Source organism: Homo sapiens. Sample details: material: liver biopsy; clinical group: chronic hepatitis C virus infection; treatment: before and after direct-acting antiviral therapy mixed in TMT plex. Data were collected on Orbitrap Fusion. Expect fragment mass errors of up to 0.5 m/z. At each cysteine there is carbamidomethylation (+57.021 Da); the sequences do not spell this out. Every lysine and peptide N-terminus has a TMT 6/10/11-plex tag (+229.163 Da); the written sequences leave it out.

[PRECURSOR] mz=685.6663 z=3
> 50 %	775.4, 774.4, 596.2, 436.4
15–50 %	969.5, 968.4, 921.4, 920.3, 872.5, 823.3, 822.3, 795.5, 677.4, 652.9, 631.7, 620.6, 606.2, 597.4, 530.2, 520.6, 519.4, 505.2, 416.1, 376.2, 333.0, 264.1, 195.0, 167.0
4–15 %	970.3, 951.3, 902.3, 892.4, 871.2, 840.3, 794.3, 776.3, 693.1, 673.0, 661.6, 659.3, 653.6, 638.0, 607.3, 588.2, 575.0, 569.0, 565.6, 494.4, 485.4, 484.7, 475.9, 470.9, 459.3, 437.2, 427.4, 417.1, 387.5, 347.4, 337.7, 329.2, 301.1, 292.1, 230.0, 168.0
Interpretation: VSPT[Phospho]PEPS[Phospho]PPATEK - 95%
Modifications: phosphorylation on T4 and phosphorylation on S8; Mass error: -0.5 ppm; Bonds covered: 9 of 13; Organism: Homo sapiens; Precursor neutral mass: 2053.977 Da
Matched peaks:
a1 301.1
b1 329.2
y1 376.2
b2 416.1
y6²⁺ 436.4
y7-H3PO4²⁺ 470.9
y2 505.2
y8-H3PO4²⁺ or y7²⁺ 519.4
b4-H3PO4 596.2
b4-H3PO4 M+1 597.4
y3 606.2
y3 M+1 607.3
precursor-H3PO4³⁺ 652.9
y4-H2O 659.3
y4 677.4
y5 774.4
y5 M+1 775.4
b6-H3PO4 822.3
b13²⁺ 840.3
b6-H2O 902.3
b6 920.3